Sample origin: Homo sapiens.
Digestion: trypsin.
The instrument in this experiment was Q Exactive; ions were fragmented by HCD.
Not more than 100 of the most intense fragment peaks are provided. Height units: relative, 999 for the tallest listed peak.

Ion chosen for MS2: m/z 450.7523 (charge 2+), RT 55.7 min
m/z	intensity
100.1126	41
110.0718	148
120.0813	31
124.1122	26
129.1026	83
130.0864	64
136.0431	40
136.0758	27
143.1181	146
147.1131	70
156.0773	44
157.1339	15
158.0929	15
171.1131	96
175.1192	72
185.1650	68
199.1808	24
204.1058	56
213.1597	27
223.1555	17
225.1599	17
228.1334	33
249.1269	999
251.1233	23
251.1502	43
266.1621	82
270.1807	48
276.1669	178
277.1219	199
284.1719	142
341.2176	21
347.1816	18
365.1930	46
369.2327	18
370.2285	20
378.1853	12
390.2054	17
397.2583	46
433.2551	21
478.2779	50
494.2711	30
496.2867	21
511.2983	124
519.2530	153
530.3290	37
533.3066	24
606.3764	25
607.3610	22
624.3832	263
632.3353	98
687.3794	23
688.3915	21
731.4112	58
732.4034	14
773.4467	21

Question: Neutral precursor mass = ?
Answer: 899.490 Da; that is (m/z − 1.00728) times 2.

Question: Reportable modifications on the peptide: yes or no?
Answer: Yes, as follows: dioxidation on M1.

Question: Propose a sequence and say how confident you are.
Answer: M(diox)LLNLHK
ID confidence: probable, 90%

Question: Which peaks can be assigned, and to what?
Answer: {"147.1131": "y1", "284.1719": "y2", "397.2583": "y3", "511.2983": "y4", "624.3832": "y5", "369.2327": "y6²⁺", "277.1219": "b2", "390.2054": "b3", "129.1026": "y1-H2O", "130.0864": "y1-NH3", "266.1621": "y2-H2O", "494.2711": "y4-NH3", "607.3610": "y5-NH3", "136.0431": "a1", "249.1269": "a2", "223.1555": "internal LH-CO", "228.1334": "internal LN", "251.1502": "internal LH", "341.2176": "internal LLN", "365.1930": "internal NLH", "478.2779": "internal LNLH", "110.0718": "Imm-H"}

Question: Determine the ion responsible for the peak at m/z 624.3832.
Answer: The peak at m/z 624.3832 comes from y5, that is, the last 5 residues (LNLHK), charge 1+.

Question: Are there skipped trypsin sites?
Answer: No, none.

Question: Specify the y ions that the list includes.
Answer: y1, y2, y3, y4, y5 and y6.